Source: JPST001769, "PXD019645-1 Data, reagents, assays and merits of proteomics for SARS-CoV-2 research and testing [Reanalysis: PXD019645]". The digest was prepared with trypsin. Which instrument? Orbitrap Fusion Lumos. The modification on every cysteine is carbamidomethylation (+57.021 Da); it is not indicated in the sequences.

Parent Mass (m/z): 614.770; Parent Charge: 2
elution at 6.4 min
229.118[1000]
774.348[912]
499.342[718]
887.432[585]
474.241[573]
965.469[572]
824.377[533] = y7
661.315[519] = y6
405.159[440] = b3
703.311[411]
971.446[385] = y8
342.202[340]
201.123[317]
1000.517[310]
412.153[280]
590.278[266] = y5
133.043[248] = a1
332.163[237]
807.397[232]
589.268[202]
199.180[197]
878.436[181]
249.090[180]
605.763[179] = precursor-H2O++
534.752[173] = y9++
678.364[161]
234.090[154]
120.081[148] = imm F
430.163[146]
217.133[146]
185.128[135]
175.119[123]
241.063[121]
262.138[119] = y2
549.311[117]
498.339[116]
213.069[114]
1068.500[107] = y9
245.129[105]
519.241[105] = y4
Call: CPFYAAEQDK (0.99)
PTMs: only the fixed ones
Elemental formula: C54H77N13O18S
Intensity explained: 27%
Observed mass: 1227.525 Da
Looks chimeric with: CTSAEEFVQR/2 at m/z 613.78, with 175.119 -> y1; 549.311 -> y4; 807.397 -> y6; 878.436 -> y7; 965.469 -> y8